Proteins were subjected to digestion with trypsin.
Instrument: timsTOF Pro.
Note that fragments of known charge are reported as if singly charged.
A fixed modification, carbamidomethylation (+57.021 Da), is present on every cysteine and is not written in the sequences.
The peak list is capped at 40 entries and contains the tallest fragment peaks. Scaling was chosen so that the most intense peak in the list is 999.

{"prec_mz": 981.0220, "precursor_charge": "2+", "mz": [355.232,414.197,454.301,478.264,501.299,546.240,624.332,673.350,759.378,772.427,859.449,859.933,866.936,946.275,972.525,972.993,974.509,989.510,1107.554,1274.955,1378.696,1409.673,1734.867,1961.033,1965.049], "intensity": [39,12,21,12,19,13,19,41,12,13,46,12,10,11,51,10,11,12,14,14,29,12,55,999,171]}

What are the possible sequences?
LIQVEGYWISVGDKEPK (prob. 99%)

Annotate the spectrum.
prec 1961.033
y15 1734.867
y9 972.525
y8 859.449
y6 673.350
b3 355.232
y12 1378.696
b4 454.301
y4 501.299
y7 772.427
internal-QVEG 414.197
b8 989.510
y9-NH3^2+ 478.264

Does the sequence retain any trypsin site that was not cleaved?
The count is 1, after K14.

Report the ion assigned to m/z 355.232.
At m/z 355.232 the ion is b3, which denotes the first 3 residues (LIQ), charge 1+.

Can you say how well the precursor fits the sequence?
The m/z should be 981.0226 in theory, so the error is -0.6 ppm.